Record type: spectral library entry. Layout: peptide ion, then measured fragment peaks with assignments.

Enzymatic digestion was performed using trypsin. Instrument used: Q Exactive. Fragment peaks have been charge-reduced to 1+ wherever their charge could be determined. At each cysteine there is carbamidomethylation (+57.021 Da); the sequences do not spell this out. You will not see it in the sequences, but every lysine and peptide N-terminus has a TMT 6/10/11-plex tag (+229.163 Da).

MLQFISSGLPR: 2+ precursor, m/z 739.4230
-----
230.170   100 (cleaved tag)
136.076   48
376.276   37
671.429   33
1477.839   30 (parent)
120.081   29 (Imm-F)
447.313   26
248.181   26
1319.713   25
602.354   22 (b3)
361.210   22 (b1)
255.145   21 (y2-NH3)
175.119   19 (y1)
558.345   19
358.229   19
1000.588   19
965.449   18
784.513   17
343.254   16
147.076   16
749.422   15 (b4)
159.092   15
562.340   14
169.134   14
691.376   13
155.081   13
544.308   13
677.365   13
853.535   12
474.294   11 (b2)
272.171   11 (y2)
333.215   11 (a1)
1322.722   10
871.545   10
1117.636   10 (y10)
471.315   9
315.259   9
779.397   9
176.160   8
851.407   8
433.297   7
158.092   7 (y1-NH3)
1004.553   7 (y9)
188.160   7
876.496   6 (y8)
156.077   6
197.128   6
982.579   6
540.335   6
666.311   6
140.082   6
805.423   6
173.150   5
1093.592   5 (b8)
186.153   5
254.150   5
133.043   5
217.082   4
343.198   4
242.150   4
862.506   4 (b5)
937.455   4
226.155   4
390.201   4
-----
Match probability: 99%